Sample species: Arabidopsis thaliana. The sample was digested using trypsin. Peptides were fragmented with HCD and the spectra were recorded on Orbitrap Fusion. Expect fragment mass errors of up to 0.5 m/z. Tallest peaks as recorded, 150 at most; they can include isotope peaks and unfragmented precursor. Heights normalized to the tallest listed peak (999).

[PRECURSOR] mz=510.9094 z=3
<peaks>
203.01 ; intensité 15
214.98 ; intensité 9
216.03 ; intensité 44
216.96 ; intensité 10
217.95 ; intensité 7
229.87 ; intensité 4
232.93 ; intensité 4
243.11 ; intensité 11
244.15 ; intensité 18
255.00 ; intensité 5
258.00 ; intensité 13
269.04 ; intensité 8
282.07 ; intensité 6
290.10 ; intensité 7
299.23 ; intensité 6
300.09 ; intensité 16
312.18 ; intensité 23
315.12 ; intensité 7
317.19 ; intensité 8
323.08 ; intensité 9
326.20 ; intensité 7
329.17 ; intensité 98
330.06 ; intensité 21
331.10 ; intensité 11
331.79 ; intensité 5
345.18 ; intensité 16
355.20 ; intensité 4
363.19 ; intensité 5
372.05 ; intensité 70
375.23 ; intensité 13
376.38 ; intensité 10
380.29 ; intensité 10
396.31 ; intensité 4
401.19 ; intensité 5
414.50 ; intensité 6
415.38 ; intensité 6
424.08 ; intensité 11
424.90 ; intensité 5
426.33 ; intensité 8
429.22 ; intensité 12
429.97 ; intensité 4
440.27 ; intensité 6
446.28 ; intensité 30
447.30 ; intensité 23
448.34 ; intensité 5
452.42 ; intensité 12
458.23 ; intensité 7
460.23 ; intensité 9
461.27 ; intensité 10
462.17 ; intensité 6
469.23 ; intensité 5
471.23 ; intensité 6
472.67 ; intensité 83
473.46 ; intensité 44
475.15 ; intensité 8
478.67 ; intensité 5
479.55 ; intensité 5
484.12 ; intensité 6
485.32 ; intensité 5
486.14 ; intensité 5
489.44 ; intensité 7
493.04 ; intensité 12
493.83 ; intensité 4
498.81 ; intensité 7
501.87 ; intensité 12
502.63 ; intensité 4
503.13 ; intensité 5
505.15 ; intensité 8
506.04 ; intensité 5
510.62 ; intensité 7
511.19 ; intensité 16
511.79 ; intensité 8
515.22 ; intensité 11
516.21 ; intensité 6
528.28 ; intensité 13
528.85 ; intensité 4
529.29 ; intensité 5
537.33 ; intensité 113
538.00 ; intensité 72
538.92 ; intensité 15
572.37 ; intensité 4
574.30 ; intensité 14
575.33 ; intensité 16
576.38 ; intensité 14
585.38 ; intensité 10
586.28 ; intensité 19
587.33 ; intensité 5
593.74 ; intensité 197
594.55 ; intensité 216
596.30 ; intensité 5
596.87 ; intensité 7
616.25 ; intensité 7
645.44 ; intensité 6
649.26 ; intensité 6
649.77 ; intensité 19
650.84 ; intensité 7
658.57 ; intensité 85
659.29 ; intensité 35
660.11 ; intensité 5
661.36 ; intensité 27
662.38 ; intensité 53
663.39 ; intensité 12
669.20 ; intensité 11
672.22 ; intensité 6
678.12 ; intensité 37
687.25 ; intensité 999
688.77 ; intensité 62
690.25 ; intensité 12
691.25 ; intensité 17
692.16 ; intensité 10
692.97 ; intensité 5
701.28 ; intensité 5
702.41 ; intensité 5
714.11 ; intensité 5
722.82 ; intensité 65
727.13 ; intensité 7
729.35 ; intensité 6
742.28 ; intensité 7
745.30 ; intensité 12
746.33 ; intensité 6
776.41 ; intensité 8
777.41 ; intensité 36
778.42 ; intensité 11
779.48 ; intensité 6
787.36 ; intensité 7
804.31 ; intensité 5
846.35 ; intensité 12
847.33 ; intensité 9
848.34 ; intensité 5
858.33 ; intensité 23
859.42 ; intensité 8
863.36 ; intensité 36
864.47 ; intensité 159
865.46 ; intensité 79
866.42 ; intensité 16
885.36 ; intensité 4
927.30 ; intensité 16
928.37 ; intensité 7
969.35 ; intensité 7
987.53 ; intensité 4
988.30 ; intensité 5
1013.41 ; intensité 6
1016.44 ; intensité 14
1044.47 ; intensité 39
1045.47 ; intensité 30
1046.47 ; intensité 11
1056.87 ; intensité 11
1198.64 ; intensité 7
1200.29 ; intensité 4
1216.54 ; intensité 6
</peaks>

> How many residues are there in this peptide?
Length: 15 residues.

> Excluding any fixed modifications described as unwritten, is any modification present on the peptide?
No, nothing to report.

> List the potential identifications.
SAGELESDRAGEPGR
Est. probability: 0.99

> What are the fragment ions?
| m/z | ion |
|---|---|
| 216.03 | b3+ |
| 312.18 | y3-NH3+ |
| 329.17 | y3+ |
| 372.05 | y7++ |
| 472.67 | y9++ |
| 537.33 | y10++ or b11++ |
| 593.74 | y11++ |
| 658.57 | y12++ |
| 687.25 | y13++ |
| 722.82 | y14++ |

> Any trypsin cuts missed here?
The missed-cleavage count is 1, with no cut after R9.

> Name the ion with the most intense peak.
The identity of the m/z 687.25 peak is y13++: the last 13 residues (GELESDRAGEPGR), charge 2+.

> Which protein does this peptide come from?
Ribulose bisphosphate carboxylase/oxygenase activase, chloroplastic (At1g73110, A0A5S9WTY3), residues 196 to 210; it is shared, with other genes numbering 2.